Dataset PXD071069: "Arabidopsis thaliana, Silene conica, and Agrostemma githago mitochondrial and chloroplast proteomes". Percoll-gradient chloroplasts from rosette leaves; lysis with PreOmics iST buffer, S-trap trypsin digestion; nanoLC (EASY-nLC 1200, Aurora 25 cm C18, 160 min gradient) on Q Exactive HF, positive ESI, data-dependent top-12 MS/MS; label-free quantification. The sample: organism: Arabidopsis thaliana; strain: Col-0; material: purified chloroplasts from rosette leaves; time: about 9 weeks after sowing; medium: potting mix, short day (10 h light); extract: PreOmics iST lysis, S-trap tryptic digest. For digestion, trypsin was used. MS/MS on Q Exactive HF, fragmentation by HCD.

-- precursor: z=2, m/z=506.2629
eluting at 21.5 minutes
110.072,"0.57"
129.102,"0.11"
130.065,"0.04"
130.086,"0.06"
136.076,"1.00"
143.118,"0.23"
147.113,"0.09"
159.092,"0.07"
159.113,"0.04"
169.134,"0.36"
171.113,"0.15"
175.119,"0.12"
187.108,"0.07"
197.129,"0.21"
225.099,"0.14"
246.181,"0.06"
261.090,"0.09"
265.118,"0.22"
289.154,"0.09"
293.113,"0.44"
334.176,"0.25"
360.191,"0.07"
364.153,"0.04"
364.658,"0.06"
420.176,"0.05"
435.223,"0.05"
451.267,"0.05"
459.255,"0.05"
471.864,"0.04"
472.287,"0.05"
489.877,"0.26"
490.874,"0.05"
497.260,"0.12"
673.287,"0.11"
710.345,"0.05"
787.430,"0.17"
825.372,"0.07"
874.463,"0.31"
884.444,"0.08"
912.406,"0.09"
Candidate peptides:
* HSSVESPLR | 99%
PTMs: none
Precursor mass error: -3.2 ppm
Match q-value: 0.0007
Measured neutral mass: 1010.511 Da
Peak assignments: 110.072 [imm. H] | 175.119 [y(1)] | 225.099 [b(2)] | 472.287 [y(4)] | 497.260 [prec-18^2] | 787.430 [y(7)] | 874.463 [y(8)]